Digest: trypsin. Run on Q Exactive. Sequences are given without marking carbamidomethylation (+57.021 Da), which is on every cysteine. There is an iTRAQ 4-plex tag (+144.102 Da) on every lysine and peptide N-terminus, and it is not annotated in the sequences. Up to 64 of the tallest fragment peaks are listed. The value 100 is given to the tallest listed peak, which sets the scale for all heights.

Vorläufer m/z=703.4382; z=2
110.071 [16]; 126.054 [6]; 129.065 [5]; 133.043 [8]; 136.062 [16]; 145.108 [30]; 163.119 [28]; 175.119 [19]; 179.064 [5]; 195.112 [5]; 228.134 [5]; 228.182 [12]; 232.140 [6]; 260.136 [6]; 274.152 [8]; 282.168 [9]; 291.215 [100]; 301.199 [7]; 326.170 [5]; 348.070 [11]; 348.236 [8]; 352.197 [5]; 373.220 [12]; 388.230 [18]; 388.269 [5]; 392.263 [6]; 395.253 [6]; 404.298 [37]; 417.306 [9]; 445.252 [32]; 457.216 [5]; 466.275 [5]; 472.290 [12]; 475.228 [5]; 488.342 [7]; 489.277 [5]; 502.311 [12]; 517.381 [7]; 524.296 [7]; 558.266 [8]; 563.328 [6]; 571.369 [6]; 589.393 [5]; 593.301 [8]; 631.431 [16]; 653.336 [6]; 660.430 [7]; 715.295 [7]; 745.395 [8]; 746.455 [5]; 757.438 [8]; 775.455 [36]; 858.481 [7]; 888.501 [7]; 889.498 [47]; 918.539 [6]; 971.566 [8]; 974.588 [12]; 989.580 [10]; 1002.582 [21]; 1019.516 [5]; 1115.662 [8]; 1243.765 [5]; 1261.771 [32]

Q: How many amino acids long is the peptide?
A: 9 residues.

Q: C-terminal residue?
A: The residue is lysine (K).

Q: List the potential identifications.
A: KATADNLIK
ID confidence: 99%

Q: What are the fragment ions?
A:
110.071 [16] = ?; 126.054 [6] = ?; 129.065 [5] = ?; 133.043 [8] = ?; 136.062 [16] = ?; 145.108 [30] = whole tag; 163.119 [28] = ?; 175.119 [19] = ?; 179.064 [5] = ?; 195.112 [5] = ?; 228.134 [5] = NL internal; 228.182 [12] = ?; 232.140 [6] = ?; 260.136 [6] = ?; 274.152 [8] = ?; 282.168 [9] = ?; 291.215 [100] = y1; 301.199 [7] = ?; 326.170 [5] = ?; 348.070 [11] = ?; 348.236 [8] = ?; 352.197 [5] = ?; 373.220 [12] = ?; 388.230 [18] = b5²⁺; 388.269 [5] = ?; 392.263 [6] = ?; 395.253 [6] = ?; 404.298 [37] = y2; 417.306 [9] = b1; 445.252 [32] = b6²⁺; 457.216 [5] = ?; 466.275 [5] = ?; 472.290 [12] = ?; 475.228 [5] = ?; 488.342 [7] = b2; 489.277 [5] = ?; 502.311 [12] = ?; 517.381 [7] = y3; 524.296 [7] = ?; 558.266 [8] = ?; 563.328 [6] = ?; 571.369 [6] = ?; 589.393 [5] = b3; 593.301 [8] = ?; 631.431 [16] = y4; 653.336 [6] = ?; 660.430 [7] = b4; 715.295 [7] = ?; 745.395 [8] = ?; 746.455 [5] = y5; 757.438 [8] = b5-H2O; 775.455 [36] = b5; 858.481 [7] = ?; 888.501 [7] = ?; 889.498 [47] = b6; 918.539 [6] = y7; 971.566 [8] = y8-H2O; 974.588 [12] = a7; 989.580 [10] = y8; 1002.582 [21] = b7; 1019.516 [5] = ?; 1115.662 [8] = b8; 1243.765 [5] = ?; 1261.771 [32] = ?